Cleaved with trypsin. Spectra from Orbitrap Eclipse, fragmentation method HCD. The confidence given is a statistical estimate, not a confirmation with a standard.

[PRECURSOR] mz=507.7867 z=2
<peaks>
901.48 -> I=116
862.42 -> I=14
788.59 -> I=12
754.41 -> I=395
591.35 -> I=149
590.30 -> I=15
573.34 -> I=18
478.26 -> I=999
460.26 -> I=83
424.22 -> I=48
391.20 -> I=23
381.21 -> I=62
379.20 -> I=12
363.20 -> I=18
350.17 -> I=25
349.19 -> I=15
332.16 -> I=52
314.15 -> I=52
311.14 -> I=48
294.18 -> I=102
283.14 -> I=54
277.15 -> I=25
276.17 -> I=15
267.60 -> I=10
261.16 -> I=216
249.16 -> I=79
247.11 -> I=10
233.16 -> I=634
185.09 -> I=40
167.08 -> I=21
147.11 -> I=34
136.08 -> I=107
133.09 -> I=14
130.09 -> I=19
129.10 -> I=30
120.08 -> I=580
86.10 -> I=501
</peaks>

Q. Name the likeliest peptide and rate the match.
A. {"LFYIPSFK": 0.99}

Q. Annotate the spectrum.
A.
86.10	Imm-L/I
120.08	Imm-F
129.10	y1-H2O
130.09	y1-NH3
136.08	Imm-Y
147.11	y1
167.08	int(PS-H2O)
185.09	int(PS)
233.16	a2
261.16	b2
276.17	y2-H2O
277.15	y2-NH3
283.14	int(FY-CO)
294.18	y2
311.14	int(FY)
314.15	int(PSF-H2O)
332.16	int(PSF)
363.20	y3-H2O
381.21	y3
424.22	b3
460.26	y4-H2O
478.26	y4
573.34	y5-H2O
591.35	y5
754.41	y6
901.48	y7

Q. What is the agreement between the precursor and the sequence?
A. From the calculated m/z, 507.7866, an error of +0.2 ppm follows.